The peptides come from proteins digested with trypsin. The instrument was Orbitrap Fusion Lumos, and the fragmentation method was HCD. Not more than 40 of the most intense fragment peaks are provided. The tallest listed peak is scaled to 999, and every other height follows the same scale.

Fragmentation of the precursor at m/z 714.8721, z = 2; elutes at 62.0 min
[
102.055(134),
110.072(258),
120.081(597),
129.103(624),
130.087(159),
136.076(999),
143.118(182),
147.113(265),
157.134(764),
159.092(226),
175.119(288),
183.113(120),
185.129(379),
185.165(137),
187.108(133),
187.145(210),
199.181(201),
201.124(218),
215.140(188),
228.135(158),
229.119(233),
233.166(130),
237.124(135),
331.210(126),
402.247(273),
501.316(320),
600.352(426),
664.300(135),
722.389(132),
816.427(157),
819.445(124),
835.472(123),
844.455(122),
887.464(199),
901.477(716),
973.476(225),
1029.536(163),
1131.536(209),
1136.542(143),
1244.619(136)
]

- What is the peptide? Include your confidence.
  AILDEATDPWGIK (99%)

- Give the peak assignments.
  a2 157.134 | y1-H2O 129.103 | y5 600.352 | b2 185.129 | y1 147.113 | W immonium 159.092 | y10 1131.536 | y8 887.464 | y1-NH3 130.087 | y7 816.427 | y11 1244.619 | E immonium 102.055

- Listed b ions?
  b2.

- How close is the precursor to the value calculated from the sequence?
  m/z calculated: 714.8721. Resulting error: 0.0 ppm.

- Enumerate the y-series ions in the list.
  y1, y5, y7, y8, y10 and y11.